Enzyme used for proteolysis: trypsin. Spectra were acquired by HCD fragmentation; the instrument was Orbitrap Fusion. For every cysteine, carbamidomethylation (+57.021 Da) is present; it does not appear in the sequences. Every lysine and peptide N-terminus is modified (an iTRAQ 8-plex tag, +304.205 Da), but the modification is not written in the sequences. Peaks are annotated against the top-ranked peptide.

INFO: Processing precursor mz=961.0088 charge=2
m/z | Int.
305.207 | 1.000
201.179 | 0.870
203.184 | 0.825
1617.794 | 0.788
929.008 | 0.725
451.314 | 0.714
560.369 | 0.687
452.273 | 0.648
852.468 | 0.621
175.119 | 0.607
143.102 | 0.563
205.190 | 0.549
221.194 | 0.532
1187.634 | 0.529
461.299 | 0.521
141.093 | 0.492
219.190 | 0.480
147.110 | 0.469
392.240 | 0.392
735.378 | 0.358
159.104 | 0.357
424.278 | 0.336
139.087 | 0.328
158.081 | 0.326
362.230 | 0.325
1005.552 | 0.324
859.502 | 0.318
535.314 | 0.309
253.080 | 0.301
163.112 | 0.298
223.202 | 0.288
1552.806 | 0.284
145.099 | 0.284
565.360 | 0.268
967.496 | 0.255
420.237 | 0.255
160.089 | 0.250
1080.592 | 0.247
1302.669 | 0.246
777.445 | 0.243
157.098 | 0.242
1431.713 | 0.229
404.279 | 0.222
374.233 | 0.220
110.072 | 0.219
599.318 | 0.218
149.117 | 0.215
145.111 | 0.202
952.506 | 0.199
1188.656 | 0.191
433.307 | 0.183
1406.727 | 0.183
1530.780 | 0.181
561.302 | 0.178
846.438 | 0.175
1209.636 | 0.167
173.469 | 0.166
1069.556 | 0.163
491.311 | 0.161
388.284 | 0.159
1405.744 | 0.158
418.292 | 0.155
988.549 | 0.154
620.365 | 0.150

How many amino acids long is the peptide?
Number of residues: 11.

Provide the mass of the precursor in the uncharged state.
The expression (m/z − 1.00728) × 2 evaluates to 1920.003 Da.

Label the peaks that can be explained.
451.314  y1
565.360  y2
852.468  y5
967.496  y6
1080.592  y7
1209.636  y8
735.378  y10 2+
452.273  b1
599.318  b2
1069.556  b6
433.307  y1-H2O
777.445  y4-H2O
1405.744  y10-CH4SO
535.314  b2-CH4SO
1005.552  b6-CH4SO
424.278  a1
929.008  precursor-CH4SO 2+
952.506  precursor-NH3 2+

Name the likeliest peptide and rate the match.
FM(ox)IELDGTENK
Certainty: 0.99

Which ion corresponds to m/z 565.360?
The ion at m/z 565.360 is y2, corresponding to the last 2 residues (NK), charge 1+.

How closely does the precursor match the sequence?
From the calculated m/z, 961.0135, an error of -4.9 ppm follows.

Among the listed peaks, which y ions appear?
y1, y2, y5, y6, y7, y8 and y10.